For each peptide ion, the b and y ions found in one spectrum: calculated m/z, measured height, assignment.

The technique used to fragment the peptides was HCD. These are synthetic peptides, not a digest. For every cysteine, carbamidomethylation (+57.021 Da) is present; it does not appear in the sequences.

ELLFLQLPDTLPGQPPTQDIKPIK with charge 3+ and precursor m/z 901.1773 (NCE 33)
[147.113,8] y1
[243.134,69] b2
[260.197,2] y2
[356.218,48] b3
[357.250,39] y3
[485.345,11] y4
[503.286,29] b4
[520.311,7] y9^2
[568.837,72] y10^2
[616.370,13] b5
[709.904,38] y13^2
[713.456,5] y6
[744.429,17] b6
[766.446,5] y14^2
[816.970,3] y15^2
[841.514,4] y7
[857.513,15] b7
[923.009,31] y17^2
[942.562,4] y8
[979.552,7] y18^2
[1039.615,14] y9
[1043.581,3] y19^2
[1100.123,1] y20^2
[1136.667,100] y10
[1170.641,3] b10
[1173.657,3] y21^2
[1283.725,2] b11
[1321.747,7] y12
[1418.800,65] y13
[1531.884,2] y14
[1845.012,5] y17

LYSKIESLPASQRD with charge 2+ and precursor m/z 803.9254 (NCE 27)
[134.045,1] y1
[277.155,11] b2
[290.146,2] y2
[364.187,10] b3
[418.204,2] y3
[492.282,14] b4
[505.237,5] y4
[558.288,2] y10^2
[576.274,4] y5
[605.366,30] b5
[622.336,19] y11^2
[665.852,47] y12^2
[673.326,100] y6
[734.408,16] b6
[737.407,6] b13^2
[747.383,12] y13^2
[786.410,21] y7
[821.440,10] b7
[873.442,39] y8
[934.524,21] b8
[1002.485,70] y9
[1031.577,1] b9
[1102.614,1] b10
[1115.569,49] y10
[1243.664,4] y11
[1330.696,10] y12

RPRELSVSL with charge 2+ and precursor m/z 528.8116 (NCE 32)
[132.102,27] y1
[219.134,100] y2
[254.161,11] b2
[270.156,31] b4^2
[318.202,2] y3
[326.698,12] b5^2
[370.214,39] b6^2
[402.235,4] y7^2
[410.262,10] b3
[419.748,47] b7^2
[463.264,95] b8^2
[518.318,3] y5
[539.305,4] b4
[652.389,3] b5
[739.421,4] b6
[803.462,16] y7
[838.489,10] b7
[900.515,57] y8

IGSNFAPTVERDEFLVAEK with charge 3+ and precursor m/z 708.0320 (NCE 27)
[147.113,7] y1
[171.113,20] b2
[258.145,10] b3
[276.155,6] y2
[347.193,10] y3
[372.188,5] b4
[446.261,3] y4
[519.256,4] b5
[553.796,1] y9^2
[559.345,1] y5
[590.293,4] b6
[618.317,2] y10^2
[667.851,2] y11^2
[706.413,1] y6
[718.375,3] y12^2
[766.901,100] y13^2
[782.376,2] b14^2
[802.420,75] y14^2
[835.456,1] y7
[838.918,1] b15^2
[875.954,40] y15^2
[923.970,1] b17^2
[932.976,17] y16^2
[976.492,26] y17^2
[1005.002,64] y18^2
[1532.796,1] y13

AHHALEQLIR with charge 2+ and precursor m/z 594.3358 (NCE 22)
[175.119,6] y1
[209.103,59] b2
[288.203,3] y2
[346.162,23] b3
[401.287,1] y3
[417.199,10] b4
[450.738,1] b8^2
[490.288,100] y8^2
[507.280,1] b9^2
[529.346,5] y4
[530.283,6] b5
[558.817,15] y9^2
[658.388,8] y5
[771.472,17] y6
[787.385,1] b7
[842.509,31] y7
[900.469,2] b8
[979.568,57] y8
[1013.553,4] b9

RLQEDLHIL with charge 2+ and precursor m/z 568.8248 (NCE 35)
[132.102,1] y1
[245.186,5] y2
[270.192,1] b2
[321.664,1] b5^2
[378.206,1] b6^2
[382.245,4] y3
[398.251,1] b3
[446.735,61] b7^2
[495.329,2] y4
[503.277,6] b8^2
[527.294,3] b4
[610.356,1] y5
[642.321,66] b5
[755.405,100] b6
[892.464,23] b7

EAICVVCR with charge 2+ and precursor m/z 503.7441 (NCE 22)
[175.119,8] y1
[201.087,26] b2
[314.171,10] b3
[335.150,26] y2
[347.162,43] y5^2
[403.704,68] y6^2
[434.218,62] y3
[439.223,3] y7^2
[474.202,4] b4
[533.286,50] y4
[573.270,3] b5
[672.339,1] b6
[693.317,100] y5
[806.401,21] y6
[832.369,1] b7
[877.438,2] y7

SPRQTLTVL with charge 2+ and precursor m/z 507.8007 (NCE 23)
[132.102,22] y1
[185.092,1] b2
[231.170,44] y2
[285.653,1] b5^2
[332.218,7] y3
[341.193,1] b3
[342.195,4] b6^2
[392.719,41] b7^2
[442.253,31] b8^2
[445.302,1] y4
[464.285,1] y8^2
[469.252,1] b4
[570.299,7] b5
[683.383,36] b6
[784.431,100] b7
[830.509,1] y7
[883.500,47] b8

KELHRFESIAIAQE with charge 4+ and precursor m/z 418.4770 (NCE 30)
[148.060,30] y1
[276.119,1] y2
[404.556,1] b10^3
[470.754,2] b7^2
[508.288,1] b4
[514.270,9] b8^2
[570.812,21] b9^2
[606.330,100] b10^2
[662.872,23] b11^2
[664.389,1] b5
[698.391,4] b12^2
[1211.653,3] b10

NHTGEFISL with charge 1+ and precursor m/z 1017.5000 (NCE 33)
[252.109,100] b2
[353.157,23] b3
[539.221,35] b5
[686.289,39] b6
[799.373,19] b7

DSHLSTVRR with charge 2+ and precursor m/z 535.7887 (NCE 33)
[175.119,94] y1
[340.125,28] b3
[434.759,12] y7^2
[478.275,100] y8^2
[618.368,14] y5
[731.452,12] y6
[896.458,19] b8

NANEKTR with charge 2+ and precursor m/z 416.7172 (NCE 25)
[175.119,25] y1
[186.087,31] b2
[276.167,16] y2
[300.130,5] b3
[324.177,34] y5^2
[359.696,75] y6^2
[404.262,23] y3
[429.173,2] b4
[533.304,27] y4
[647.347,100] y5
[658.315,2] b6
[718.384,15] y6

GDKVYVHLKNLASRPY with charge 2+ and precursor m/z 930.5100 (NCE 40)
[173.056,4] b2
[279.134,39] y2
[301.151,27] b3
[400.219,100] b4
[435.235,7] y3
[474.767,1] y8^2
[522.267,12] y4
[563.282,30] b5
[593.304,20] y5
[599.838,12] y10^2
[634.362,7] b11^2
[649.372,4] y11^2
[662.351,7] b6
[706.388,16] y6
[730.904,4] y12^2
[780.438,2] y13^2
[799.410,9] b7
[820.431,35] y7
[844.486,2] y14^2
[912.494,4] b8
[948.526,64] y8
[1061.610,60] y9
[1198.669,85] y10
[1297.738,37] y11
[1425.785,1] b13
[1460.801,32] y12
[1559.869,6] y13

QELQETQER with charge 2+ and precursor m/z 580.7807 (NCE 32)
[175.119,22] y1
[258.108,42] b2
[267.138,2] y4^2
[304.162,14] y2
[371.193,24] b3
[395.688,5] y6^2
[432.220,20] y3
[452.230,4] y7^2
[499.251,1] b4
[533.268,66] y4
[628.294,1] b5
[662.310,100] y5
[729.341,1] b6
[790.369,73] y6
[903.453,83] y7
[986.443,1] b8
[1032.496,11] y8